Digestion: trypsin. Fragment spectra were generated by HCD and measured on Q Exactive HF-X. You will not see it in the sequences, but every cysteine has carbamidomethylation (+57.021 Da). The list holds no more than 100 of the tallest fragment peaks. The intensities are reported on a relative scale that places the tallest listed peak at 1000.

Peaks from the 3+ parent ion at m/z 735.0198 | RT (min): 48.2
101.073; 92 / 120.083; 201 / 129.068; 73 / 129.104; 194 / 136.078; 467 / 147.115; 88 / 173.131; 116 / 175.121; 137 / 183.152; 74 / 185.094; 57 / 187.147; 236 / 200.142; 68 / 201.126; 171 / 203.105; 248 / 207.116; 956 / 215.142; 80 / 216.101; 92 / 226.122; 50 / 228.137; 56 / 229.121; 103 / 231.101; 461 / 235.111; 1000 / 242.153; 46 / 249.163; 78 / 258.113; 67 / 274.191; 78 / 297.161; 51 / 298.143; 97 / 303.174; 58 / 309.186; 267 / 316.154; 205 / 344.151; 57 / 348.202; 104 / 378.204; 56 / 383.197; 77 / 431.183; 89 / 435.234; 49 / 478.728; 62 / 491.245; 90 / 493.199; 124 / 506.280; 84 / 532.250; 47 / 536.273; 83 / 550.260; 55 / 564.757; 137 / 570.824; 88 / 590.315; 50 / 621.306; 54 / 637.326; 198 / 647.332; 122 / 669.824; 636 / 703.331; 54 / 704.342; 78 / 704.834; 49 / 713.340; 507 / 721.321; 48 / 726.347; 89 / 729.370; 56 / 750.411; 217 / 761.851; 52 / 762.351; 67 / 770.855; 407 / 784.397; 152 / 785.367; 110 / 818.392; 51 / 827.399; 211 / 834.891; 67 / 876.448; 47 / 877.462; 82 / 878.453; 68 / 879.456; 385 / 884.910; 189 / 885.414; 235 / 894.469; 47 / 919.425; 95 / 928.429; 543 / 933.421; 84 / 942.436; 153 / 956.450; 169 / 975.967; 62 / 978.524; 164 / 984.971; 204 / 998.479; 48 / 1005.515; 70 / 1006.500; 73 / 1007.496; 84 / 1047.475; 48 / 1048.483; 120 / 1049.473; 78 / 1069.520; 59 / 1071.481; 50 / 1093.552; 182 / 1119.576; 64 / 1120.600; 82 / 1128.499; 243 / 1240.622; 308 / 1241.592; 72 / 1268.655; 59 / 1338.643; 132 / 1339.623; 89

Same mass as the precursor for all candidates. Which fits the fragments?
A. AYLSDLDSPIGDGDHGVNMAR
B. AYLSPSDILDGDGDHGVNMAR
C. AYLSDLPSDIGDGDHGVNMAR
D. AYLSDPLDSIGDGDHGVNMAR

AYLSDLDSPIGDGDHGVNMAR, listed as A.

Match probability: 99%
Assignments:
mz,ion
175.121,y1+
491.245,y4+
590.315,y5+
647.332,y6+
784.397,y7+
956.450,y9+
478.728,y9++
1071.481,y10+
1128.499,y11+
564.757,y11++
1241.592,y12+
1338.643,y13+
669.824,y13++
713.340,y14++
770.855,y15++
827.399,y16++
884.910,y17++
928.429,y18++
984.971,y19++
235.111,b2+
435.234,b4+
550.260,b5+
704.342,y14-H2O++
704.834,y14-NH3++
761.851,y15-H2O++
818.392,y16-H2O++
919.425,y18-H2O++
975.967,y19-H2O++
532.250,b5-H2O+
207.116,a2+
173.131,int LS-CO
185.094,int SP
201.126,int LS
229.121,int DL
298.143,int LSD-H2O
316.154,int LSD
344.151,int DLD
383.197,int PIGD
431.183,int SDLD
136.078,Imm-Y
762.351,y15-H2O++ isotope
885.414,y17++ isotope
Likely interfering peptide: TEFDVELTSAGSSK, charge 2, m/z 735.86; its peaks: y1+ 147.115, b2+ 231.101, y4+ 378.204, b4+ 493.199, y6+ 536.273, y7+ 637.326, y8+ 750.411, y9+ 879.456, y10+ 978.524, y11+ 1093.552, y12+ 1240.622